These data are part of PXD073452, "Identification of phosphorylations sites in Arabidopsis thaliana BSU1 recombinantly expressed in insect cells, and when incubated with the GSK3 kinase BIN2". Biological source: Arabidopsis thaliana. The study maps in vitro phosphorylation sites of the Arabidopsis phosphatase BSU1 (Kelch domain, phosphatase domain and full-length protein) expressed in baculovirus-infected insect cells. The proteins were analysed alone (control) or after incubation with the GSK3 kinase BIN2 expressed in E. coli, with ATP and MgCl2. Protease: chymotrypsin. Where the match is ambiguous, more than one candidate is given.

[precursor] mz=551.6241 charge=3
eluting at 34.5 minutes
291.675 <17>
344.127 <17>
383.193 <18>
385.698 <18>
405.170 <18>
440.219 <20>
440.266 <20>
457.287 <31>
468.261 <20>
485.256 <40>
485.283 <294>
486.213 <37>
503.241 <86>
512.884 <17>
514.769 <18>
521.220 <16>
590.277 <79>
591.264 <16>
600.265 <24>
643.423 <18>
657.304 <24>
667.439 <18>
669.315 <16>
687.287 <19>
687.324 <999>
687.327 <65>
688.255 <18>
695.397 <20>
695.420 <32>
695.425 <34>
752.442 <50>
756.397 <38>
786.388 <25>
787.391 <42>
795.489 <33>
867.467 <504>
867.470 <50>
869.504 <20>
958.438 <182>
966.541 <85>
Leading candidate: TRLNPIGDVPSPRAC[+57.0215]
P(correct): 0.99
PTMs: carbamidomethylation on C15
Formula: C69H117N23O22S
Monoisotopic mass: 1651.8464 Da
Error: +2.4 ppm
Matched intensity: 65%
Bond coverage: 8 of 14
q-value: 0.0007
Measured neutral mass: 1651.850 Da
Specificity: one end was not made by the enzyme
Order not fixed by the main ion series: T1-N4, P12-C15
Explained peaks: y4 = 503.241, y5 = 590.277, y6 = 687.324, y7 = 786.388, y9 = 958.438, b4 = 485.283, b5^2+ = 291.675, b6 = 695.420, b7 = 752.442, b8 = 867.470, b9 = 966.541, y4-17 = 486.213, y6-18 = 669.315, b4-17 = 468.261, a4 = 457.287, int. PIGD = 383.193